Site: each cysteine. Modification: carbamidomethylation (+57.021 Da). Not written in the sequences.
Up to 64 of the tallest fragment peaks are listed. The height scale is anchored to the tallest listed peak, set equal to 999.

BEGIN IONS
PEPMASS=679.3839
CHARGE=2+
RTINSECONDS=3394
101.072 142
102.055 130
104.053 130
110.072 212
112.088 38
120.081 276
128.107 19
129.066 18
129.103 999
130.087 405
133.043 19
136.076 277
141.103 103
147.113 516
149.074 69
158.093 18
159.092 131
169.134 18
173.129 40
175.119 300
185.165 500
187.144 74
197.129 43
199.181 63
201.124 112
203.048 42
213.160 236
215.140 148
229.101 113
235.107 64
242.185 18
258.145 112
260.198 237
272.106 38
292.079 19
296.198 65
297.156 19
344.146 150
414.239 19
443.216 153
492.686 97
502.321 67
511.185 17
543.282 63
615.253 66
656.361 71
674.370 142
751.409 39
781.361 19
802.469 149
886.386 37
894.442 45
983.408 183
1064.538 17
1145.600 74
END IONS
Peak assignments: 147.113 -> y1+ | 260.198 -> y2+ | 502.321 -> y4+ | 674.370 -> y6+ | 802.469 -> y7+ | 1145.600 -> y10+ | 213.160 -> b2+ | 443.216 -> b4+ | 129.103 -> y1-H2O+ | 130.087 -> y1-NH3+ | 242.185 -> y2-H2O+ | 656.361 -> y6-H2O+ | 185.165 -> a2+ | 344.146 -> int LDD | 102.055 -> imm(E)
Sequence: VLDDIKGDIELK (confidence 0.99)
PTMs: none | Molecular formula: C60H104N14O21 | Theoretical neutral mass: 1356.7500 Da | Share of listed intensity explained: 54% | Backbone bonds with an ion: 7 of 11 | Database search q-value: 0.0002

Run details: Species of origin: Arabidopsis thaliana. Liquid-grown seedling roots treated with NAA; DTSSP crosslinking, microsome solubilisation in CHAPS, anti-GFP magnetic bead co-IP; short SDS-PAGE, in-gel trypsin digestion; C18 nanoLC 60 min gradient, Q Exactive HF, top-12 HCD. The sample: strain: Col-0; material: roots; treatment: naphthyl acetic acid; dose: 5 µM; time: 3 days after treatment (17 days growth); medium: 0.3x Murashige and Skoog, 1% sucrose, liquid; extract: anti-GFP co-immunoprecipitation of crosslinked microsomes. The protease here was trypsin.